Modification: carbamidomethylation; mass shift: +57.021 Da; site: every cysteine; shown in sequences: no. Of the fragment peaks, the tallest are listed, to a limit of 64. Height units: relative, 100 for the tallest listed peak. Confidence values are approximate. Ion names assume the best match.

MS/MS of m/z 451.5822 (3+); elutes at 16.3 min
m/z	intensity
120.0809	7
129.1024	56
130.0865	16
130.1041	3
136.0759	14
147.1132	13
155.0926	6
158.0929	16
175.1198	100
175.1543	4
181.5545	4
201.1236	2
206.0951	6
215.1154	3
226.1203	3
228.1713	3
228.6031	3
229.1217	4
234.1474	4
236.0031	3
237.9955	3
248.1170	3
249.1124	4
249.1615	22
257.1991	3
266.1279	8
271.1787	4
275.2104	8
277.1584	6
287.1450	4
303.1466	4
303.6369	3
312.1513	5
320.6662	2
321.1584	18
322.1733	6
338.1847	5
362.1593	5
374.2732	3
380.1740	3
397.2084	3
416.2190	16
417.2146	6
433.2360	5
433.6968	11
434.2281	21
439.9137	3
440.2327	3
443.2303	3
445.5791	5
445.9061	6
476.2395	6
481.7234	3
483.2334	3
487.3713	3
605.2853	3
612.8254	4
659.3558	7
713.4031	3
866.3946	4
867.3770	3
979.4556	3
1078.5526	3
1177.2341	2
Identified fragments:
m/z 129.1024: y1-18
m/z 130.0865: y1-17
m/z 147.1132: y1
m/z 433.6968: b7^2
m/z 266.1279: b2
m/z 275.2104: y2
m/z 445.9061: p-17^3
m/z 312.1513: b5^2
m/z 362.1593: b3-18
m/z 445.5791: p-18^3
m/z 866.3946: b7
m/z 303.1466: b5-18^2
m/z 380.1740: b3
m/z 1078.5526: b9
m/z 130.1041: y1-18 M+1
m/z 979.4556: b8
m/z 303.6369: b5-17^2
m/z 605.2853: b5-18
m/z 374.2732: y3
m/z 257.1991: y2-18
m/z 248.1170: b2-18
m/z 481.7234: b8-17^2
m/z 487.3713: y4
Proposed peptides:
- HQNKDQDIVKK | high, 99%
Modified residues: none
Monoisotopic mass: 1351.7208 Da
Error: +2.9 ppm
Source protein: Tumor necrosis factor receptor superfamily member 11B (TNFRSF11B, O00300)
Protein positions: 259-269
Organism: Homo sapiens

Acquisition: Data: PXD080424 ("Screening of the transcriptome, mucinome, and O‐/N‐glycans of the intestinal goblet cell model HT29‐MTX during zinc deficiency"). Organism(s): Homo sapiens. Digestion: trypsin. MS instrument: Orbitrap Eclipse | fragmentation: HCD.